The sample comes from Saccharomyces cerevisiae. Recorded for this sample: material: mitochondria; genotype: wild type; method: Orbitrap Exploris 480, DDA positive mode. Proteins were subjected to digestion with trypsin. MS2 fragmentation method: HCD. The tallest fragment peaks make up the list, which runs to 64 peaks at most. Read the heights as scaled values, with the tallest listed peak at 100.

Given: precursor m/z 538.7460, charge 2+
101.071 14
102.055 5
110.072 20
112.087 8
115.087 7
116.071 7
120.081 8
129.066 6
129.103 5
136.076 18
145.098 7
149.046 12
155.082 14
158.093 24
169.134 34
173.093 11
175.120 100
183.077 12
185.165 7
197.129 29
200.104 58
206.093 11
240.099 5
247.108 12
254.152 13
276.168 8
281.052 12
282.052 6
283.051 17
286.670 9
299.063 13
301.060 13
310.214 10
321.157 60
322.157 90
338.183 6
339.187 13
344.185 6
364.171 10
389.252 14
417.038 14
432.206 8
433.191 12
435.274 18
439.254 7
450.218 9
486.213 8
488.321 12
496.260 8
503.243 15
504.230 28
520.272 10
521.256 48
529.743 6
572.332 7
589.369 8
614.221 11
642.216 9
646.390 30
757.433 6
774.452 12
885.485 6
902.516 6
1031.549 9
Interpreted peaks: 175.12 y1; 158.09 y1-NH3; 110.07 immonium H; 435.27 y3; 136.08 immonium Y; 101.07 immonium Q; 247.11 a2; 614.22 a5; 642.22 b5; 286.67 y4++; 120.08 immonium F; 112.09 immonium R-NH3; 572.33 y4; 344.19 y5++; 529.74 precursor-H2O++
Sequence: (pyro)-QYDDHLFR
ID confidence: 99%
Runners-up: nothing close
Modified residues: cyclisation to pyroglutamate on the N-terminus; Formula: C49H65N13O15; Calculated mass: 1075.4723 Da; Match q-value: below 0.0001; Taxon: Saccharomyces cerevisiae; Measured neutral mass: 1075.477 Da; Residues the ladder does not order: Q1-D3, L6-F7